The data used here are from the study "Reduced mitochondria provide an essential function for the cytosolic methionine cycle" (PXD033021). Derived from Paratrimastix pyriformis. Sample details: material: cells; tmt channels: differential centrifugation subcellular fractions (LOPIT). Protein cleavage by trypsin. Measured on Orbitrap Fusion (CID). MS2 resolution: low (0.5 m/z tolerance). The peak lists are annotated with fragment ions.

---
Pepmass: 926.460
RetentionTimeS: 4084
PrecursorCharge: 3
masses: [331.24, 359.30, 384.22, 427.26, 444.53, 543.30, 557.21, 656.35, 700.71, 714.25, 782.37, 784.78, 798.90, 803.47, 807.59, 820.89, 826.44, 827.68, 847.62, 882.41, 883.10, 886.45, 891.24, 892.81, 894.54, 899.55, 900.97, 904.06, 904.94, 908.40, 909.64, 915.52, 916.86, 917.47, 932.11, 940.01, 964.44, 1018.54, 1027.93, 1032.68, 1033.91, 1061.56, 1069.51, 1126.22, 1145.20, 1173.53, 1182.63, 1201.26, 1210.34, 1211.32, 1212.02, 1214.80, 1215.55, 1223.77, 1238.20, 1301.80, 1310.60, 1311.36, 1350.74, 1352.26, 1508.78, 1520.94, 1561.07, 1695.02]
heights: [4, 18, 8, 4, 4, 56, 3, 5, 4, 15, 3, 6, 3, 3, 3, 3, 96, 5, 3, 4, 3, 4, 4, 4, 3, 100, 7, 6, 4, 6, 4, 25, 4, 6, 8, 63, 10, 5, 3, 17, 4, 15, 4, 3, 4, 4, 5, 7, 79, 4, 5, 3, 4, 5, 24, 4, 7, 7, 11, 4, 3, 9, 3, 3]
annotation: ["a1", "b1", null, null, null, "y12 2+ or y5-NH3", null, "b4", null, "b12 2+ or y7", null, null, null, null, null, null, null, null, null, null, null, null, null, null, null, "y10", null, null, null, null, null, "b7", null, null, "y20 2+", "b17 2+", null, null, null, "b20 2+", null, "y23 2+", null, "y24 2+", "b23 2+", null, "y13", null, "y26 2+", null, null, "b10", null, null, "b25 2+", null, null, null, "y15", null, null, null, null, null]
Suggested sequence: (+229.16)-EPAEGSDSLVGRPAPADGGAPGAGEQR (near certain)
Mods: a TMT 6/10/11-plex tag on the N-terminus
Elemental formula: C112[13C]4H186N35[15N]O43
Monoisotopic mass: 2776.3579 Da
Cleavages seen: 11 of 26
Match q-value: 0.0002
Protein: Nuclear pore complex protein (PAPYR_5333, A0ABQ8UJ38)
Residues: 922-948
Protein's organism: Paratrimastix pyriformis
Residues whose order the peaks leave open: P2-A3, G5-D7, S8-V10, G11-R12, P13-A14, P15-D17, G18-A20, P21-A23, G24-E25, Q26-R27